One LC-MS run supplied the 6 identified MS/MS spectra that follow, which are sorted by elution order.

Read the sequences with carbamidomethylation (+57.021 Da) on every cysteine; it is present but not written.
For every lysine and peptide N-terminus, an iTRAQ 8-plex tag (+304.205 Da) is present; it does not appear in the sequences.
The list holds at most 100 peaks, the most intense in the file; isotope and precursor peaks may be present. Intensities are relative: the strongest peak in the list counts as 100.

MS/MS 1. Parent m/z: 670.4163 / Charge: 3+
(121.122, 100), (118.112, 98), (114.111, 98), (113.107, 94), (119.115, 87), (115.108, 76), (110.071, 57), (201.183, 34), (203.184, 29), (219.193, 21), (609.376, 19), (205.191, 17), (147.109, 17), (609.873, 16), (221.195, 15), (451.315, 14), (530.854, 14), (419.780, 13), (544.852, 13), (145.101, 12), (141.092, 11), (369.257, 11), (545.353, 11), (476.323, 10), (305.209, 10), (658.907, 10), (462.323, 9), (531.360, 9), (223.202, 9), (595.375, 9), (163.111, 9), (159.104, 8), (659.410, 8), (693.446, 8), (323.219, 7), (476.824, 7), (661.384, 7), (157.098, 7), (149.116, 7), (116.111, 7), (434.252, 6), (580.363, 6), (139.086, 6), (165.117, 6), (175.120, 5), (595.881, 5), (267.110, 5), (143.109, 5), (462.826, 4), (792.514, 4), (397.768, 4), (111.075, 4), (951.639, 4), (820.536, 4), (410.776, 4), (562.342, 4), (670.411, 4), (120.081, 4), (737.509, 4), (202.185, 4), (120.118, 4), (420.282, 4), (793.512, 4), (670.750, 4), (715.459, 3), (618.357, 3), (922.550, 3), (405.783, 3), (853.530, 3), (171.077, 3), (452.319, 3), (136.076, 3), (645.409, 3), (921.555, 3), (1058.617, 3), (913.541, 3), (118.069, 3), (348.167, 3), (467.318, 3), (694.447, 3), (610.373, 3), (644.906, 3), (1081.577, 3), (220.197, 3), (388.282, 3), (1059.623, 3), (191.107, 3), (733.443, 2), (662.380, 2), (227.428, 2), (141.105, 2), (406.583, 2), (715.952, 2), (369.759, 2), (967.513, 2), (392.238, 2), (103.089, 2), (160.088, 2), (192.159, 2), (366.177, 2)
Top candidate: KTLHEVLEK
P(correct): 0.99
Peak annotations: 451.315 -> y1; 580.363 -> y2; 693.446 -> y3; 792.514 -> y4; 921.555 -> y5; 1058.617 -> y6; 737.509 -> b1; 369.257 -> b1²⁺; 419.780 -> b2²⁺; 951.639 -> b3; 476.323 -> b3²⁺; 544.852 -> b4²⁺; 609.376 -> b5²⁺; 658.907 -> b6²⁺; 715.459 -> b7²⁺; 562.342 -> y2-H2O; 820.536 -> b2-H2O; 410.776 -> b2-H2O²⁺; 467.318 -> b3-H2O²⁺; 348.167 -> int. HEV-H2O; 366.177 -> int. HEV; 110.071 -> immonium H; 305.209 -> tag ion; 113.107 -> tag reporter; 114.111 -> tag reporter; 115.108 -> tag reporter; 116.111 -> tag reporter; 118.112 -> tag reporter; 119.115 -> tag reporter; 120.118 -> tag reporter; 121.122 -> tag reporter; 111.075 -> immonium H 13C; 369.759 -> b1²⁺ 13C; 420.282 -> b2²⁺ 13C; 452.319 -> y1 13C; 476.824 -> b3²⁺ 13C; 545.353 -> b4²⁺ 13C; 609.873 -> b5²⁺ 13C; 610.373 -> b5²⁺ 13C2; 659.410 -> b6²⁺ 13C; 694.447 -> y3 13C; 793.512 -> y4 13C; 922.550 -> y5 13C; 1059.623 -> y6 13C

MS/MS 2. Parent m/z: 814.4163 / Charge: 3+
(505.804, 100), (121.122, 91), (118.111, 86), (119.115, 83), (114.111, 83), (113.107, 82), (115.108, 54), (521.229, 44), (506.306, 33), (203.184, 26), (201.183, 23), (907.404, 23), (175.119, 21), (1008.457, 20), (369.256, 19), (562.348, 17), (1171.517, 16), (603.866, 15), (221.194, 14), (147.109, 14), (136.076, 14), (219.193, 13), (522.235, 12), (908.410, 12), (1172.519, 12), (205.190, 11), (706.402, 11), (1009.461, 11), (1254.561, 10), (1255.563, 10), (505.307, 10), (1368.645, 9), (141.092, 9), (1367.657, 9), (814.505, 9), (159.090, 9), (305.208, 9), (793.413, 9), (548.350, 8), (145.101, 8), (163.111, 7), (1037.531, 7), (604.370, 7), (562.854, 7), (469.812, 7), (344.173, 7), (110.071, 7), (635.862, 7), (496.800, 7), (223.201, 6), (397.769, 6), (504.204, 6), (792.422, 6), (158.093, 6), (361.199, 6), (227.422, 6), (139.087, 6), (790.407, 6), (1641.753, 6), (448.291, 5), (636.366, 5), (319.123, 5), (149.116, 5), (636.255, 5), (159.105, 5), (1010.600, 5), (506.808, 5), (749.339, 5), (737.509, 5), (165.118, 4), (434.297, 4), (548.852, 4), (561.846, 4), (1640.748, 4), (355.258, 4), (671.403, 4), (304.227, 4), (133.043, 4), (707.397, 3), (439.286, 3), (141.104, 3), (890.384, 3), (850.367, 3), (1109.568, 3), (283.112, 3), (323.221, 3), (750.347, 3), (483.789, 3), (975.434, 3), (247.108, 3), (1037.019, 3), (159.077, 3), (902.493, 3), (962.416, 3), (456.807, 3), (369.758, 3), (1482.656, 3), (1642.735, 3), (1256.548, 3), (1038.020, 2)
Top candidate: KGTDIM[Oxidation]YTGTLDCWR
P(correct): 0.99
Peak annotations: 175.119 -> y1; 361.199 -> y2; 521.229 -> y3; 636.255 -> y4; 749.339 -> y5; 850.367 -> y6; 907.404 -> y7; 1008.457 -> y8; 1171.517 -> y9; 737.509 -> b1; 369.256 -> b1²⁺; 397.769 -> b2²⁺; 448.291 -> b3²⁺; 1010.600 -> b4; 505.804 -> b4²⁺; 562.348 -> b5²⁺; 635.862 -> b6²⁺; 158.093 -> y1-NH3; 344.173 -> y2-NH3; 504.204 -> y3-NH3; 890.384 -> y7-NH3; 1482.656 -> y12-CH4SO; 439.286 -> b3-H2O²⁺; 496.800 -> b4-H2O²⁺; 159.077 -> int. GT; 133.043 -> immonium C(cam); 136.076 -> immonium Y; 159.090 -> immonium W; 305.208 -> tag ion; 113.107 -> tag reporter; 114.111 -> tag reporter; 115.108 -> tag reporter; 118.111 -> tag reporter; 119.115 -> tag reporter; 121.122 -> tag reporter; 369.758 -> b1²⁺ 13C; 506.306 -> b4²⁺ 13C; 506.808 -> b4²⁺ 13C2; 522.235 -> y3 13C; 562.854 -> b5²⁺ 13C; 636.366 -> b6²⁺ 13C; 750.347 -> y5 13C; 908.410 -> y7 13C; 1009.461 -> y8 13C; 1172.519 -> y9 13C

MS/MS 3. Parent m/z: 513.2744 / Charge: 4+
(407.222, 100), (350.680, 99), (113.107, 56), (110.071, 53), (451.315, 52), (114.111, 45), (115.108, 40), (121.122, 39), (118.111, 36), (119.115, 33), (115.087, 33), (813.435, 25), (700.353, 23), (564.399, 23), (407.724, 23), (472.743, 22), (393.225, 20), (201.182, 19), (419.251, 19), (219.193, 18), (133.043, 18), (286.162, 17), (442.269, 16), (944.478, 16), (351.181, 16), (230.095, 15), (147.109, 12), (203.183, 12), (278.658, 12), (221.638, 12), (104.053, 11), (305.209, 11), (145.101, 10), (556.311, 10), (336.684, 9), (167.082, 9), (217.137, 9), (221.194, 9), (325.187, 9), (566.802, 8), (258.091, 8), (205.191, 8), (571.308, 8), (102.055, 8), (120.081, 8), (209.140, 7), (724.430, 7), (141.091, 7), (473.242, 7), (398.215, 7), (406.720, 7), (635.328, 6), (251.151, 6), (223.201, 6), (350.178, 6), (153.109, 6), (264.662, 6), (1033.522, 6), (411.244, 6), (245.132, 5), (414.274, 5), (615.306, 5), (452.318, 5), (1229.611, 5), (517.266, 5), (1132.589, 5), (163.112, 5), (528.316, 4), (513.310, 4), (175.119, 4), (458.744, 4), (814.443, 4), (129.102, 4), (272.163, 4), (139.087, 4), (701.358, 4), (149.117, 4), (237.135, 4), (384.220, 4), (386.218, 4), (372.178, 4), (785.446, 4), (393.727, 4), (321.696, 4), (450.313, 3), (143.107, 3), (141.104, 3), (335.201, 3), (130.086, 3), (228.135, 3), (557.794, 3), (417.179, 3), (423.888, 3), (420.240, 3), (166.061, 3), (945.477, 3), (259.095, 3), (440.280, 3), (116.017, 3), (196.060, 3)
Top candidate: HEELMLGDPCLK
P(correct): 0.99
Peak annotations: 451.315 -> y1; 564.399 -> y2; 724.430 -> y3; 411.244 -> y4²⁺; 442.269 -> b1; 221.638 -> b1²⁺; 571.308 -> b2; 286.162 -> b2²⁺; 700.353 -> b3; 350.680 -> b3²⁺; 813.435 -> b4; 407.222 -> b4²⁺; 944.478 -> b5; 472.743 -> b5²⁺; 557.794 -> b7²⁺; 1229.611 -> b8; 615.306 -> b8²⁺; 398.215 -> b4-H2O²⁺; 414.274 -> a1; 785.446 -> a4; 217.137 -> int. LM-CO; 230.095 -> int. PC-CO; 245.132 -> int. LM; 258.091 -> int. PC; 372.178 -> int. EEL; 417.179 -> int. MLGD; 102.055 -> immonium E; 104.053 -> immonium M; 110.071 -> immonium H; 133.043 -> immonium C(cam); 305.209 -> tag ion; 113.107 -> tag reporter; 114.111 -> tag reporter; 115.108 -> tag reporter; 118.111 -> tag reporter; 119.115 -> tag reporter; 121.122 -> tag reporter; 259.095 -> int. PC 13C; 351.181 -> b3²⁺ 13C; 407.724 -> b4²⁺ 13C; 452.318 -> y1 13C; 473.242 -> b5²⁺ 13C; 701.358 -> b3 13C; 814.443 -> b4 13C; 945.477 -> b5 13C

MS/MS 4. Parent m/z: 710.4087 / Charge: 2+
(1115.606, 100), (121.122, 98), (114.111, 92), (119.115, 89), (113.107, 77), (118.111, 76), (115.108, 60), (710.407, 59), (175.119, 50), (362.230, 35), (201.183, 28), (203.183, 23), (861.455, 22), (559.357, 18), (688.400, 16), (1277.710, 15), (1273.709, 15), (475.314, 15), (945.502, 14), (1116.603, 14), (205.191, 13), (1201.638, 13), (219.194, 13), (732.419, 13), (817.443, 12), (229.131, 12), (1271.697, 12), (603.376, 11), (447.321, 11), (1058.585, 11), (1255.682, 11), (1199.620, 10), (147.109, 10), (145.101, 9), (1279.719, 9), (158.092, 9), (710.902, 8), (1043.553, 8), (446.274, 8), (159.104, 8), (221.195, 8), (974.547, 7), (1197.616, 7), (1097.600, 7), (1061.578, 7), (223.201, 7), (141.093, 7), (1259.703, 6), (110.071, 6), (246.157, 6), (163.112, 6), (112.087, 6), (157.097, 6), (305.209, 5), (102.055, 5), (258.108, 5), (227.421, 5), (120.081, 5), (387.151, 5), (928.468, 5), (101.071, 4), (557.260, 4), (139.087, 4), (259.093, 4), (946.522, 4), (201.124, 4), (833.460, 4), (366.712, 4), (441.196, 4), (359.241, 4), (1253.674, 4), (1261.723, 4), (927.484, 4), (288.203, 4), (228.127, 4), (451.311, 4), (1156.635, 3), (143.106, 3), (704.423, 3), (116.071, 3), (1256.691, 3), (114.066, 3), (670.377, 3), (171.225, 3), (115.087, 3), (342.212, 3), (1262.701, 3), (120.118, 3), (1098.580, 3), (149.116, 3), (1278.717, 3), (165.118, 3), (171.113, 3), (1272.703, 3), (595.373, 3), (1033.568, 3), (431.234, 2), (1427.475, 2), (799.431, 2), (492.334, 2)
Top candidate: GLQEELSLAR
P(correct): 0.99
Peak annotations: 175.119 -> y1; 246.157 -> y2; 359.241 -> y3; 446.274 -> y4; 559.357 -> y5; 688.400 -> y6; 817.443 -> y7; 945.502 -> y8; 1058.585 -> y9; 362.230 -> b1; 475.314 -> b2; 603.376 -> b3; 732.419 -> b4; 861.455 -> b5; 974.547 -> b6; 1061.578 -> b7; 158.092 -> y1-NH3; 229.131 -> y2-NH3; 342.212 -> y3-NH3; 799.431 -> y7-H2O; 927.484 -> y8-H2O; 928.468 -> y8-NH3; 447.321 -> a2; 704.423 -> a4; 710.407 -> prec²⁺; 387.151 -> int. QEE; 101.071 -> immonium Q; 102.055 -> immonium E; 112.087 -> immonium R-NH3; 113.107 -> tag reporter; 114.111 -> tag reporter; 115.108 -> tag reporter; 118.111 -> tag reporter; 119.115 -> tag reporter; 120.118 -> tag reporter; 121.122 -> tag reporter

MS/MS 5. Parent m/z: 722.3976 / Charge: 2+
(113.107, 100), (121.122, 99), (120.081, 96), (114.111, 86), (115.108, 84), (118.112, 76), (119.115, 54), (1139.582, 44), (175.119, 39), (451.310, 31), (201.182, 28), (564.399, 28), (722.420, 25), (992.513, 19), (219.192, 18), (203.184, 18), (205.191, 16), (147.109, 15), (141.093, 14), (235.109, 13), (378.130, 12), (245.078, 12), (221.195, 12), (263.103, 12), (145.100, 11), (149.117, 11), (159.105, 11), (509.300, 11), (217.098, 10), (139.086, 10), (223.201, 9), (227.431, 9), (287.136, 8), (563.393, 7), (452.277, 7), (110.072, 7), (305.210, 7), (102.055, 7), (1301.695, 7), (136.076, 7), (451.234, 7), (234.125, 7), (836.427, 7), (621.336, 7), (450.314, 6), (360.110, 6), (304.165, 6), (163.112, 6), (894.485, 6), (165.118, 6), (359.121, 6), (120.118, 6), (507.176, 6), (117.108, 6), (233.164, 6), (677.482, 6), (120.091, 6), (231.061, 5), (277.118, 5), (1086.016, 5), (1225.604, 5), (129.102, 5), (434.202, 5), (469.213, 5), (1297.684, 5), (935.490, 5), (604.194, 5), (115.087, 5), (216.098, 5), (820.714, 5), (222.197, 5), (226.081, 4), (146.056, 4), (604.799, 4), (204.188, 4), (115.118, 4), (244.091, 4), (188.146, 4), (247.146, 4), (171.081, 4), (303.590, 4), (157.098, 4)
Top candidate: FGVNTAVFER
P(correct): 0.99
Peak annotations: 175.119 -> y1; 304.165 -> y2; 451.234 -> y3; 621.336 -> y5; 836.427 -> y7; 935.490 -> y8; 992.513 -> y9; 452.277 -> b1; 509.300 -> b2; 894.485 -> b6; 287.136 -> y2-NH3; 434.202 -> y3-NH3; 102.055 -> immonium E; 305.210 -> tag ion; 113.107 -> tag reporter; 114.111 -> tag reporter; 115.108 -> tag reporter; 115.118 -> tag reporter; 117.108 -> tag reporter; 118.112 -> tag reporter; 119.115 -> tag reporter; 120.118 -> tag reporter; 121.122 -> tag reporter

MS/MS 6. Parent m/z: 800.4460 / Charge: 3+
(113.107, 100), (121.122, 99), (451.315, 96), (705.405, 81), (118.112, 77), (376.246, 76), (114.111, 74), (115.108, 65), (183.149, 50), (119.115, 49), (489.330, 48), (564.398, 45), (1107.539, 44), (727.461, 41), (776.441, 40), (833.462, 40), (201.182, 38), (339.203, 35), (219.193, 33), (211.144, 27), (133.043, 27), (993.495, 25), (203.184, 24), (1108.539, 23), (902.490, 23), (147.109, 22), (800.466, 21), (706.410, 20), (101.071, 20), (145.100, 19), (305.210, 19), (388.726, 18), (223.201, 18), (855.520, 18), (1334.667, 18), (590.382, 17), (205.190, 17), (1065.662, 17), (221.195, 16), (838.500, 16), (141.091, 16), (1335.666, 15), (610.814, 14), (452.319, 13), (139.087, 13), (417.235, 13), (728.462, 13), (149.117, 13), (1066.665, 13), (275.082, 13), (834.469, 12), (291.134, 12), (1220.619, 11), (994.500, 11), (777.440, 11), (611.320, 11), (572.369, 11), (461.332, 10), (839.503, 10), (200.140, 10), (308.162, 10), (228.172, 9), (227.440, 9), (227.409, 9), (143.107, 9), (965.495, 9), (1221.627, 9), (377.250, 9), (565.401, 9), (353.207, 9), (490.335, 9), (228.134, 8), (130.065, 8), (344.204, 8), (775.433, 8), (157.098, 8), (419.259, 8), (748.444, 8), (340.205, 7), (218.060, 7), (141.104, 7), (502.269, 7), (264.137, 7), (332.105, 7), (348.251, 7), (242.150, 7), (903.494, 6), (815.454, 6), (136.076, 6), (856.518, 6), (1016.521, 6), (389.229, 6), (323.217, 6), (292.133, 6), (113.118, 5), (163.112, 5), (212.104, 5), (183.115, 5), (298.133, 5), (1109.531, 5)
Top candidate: ALTDAGCNLNPLQYIK
P(correct): 0.99
Peak annotations: 451.315 -> y1; 564.398 -> y2; 727.461 -> y3; 855.520 -> y4; 1065.662 -> y6; 376.246 -> b1; 489.330 -> b2; 590.382 -> b3; 705.405 -> b4; 776.441 -> b5; 833.462 -> b6; 993.495 -> b7; 1107.539 -> b8; 1220.619 -> b9; 1334.667 -> b10; 838.500 -> y4-NH3; 572.369 -> b3-H2O; 815.454 -> b6-H2O; 348.251 -> a1; 461.332 -> a2; 748.444 -> a5; 965.495 -> a7; 183.149 -> int. PL-CO; 200.140 -> int. NL-CO; 211.144 -> int. PL; 212.104 -> int. NP; 218.060 -> int. GC; 228.134 -> int. NL; 242.150 -> int. LQ; 275.082 -> int. CN; 339.203 -> int. PLQ; 101.071 -> immonium Q; 133.043 -> immonium C(cam); 136.076 -> immonium Y; 305.210 -> tag ion; 113.107 -> tag reporter; 113.118 -> tag reporter; 114.111 -> tag reporter; 115.108 -> tag reporter; 118.112 -> tag reporter; 119.115 -> tag reporter; 121.122 -> tag reporter; 340.205 -> int. PLQ 13C; 377.250 -> b1 13C; 452.319 -> y1 13C; 490.335 -> b2 13C; 565.401 -> y2 13C; 706.410 -> b4 13C; 728.462 -> y3 13C; 777.440 -> b5 13C; 834.469 -> b6 13C; 839.503 -> y4-NH3 13C; 856.518 -> y4 13C; 994.500 -> b7 13C; 1066.665 -> y6 13C; 1108.539 -> b8 13C; 1221.627 -> b9 13C; 1335.666 -> b10 13C

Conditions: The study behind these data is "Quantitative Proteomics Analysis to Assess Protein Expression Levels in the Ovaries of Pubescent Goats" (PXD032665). Material from Capra hircus was analysed. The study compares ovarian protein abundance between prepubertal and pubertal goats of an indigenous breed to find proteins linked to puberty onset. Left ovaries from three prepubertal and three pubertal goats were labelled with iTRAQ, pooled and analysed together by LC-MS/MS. The sample: strain: Anhui white goat; material: ovary; itraq mix: prepubertal and pubertal ovaries. Peptides were produced with trypsin as the protease. Recorded on Q Exactive HF.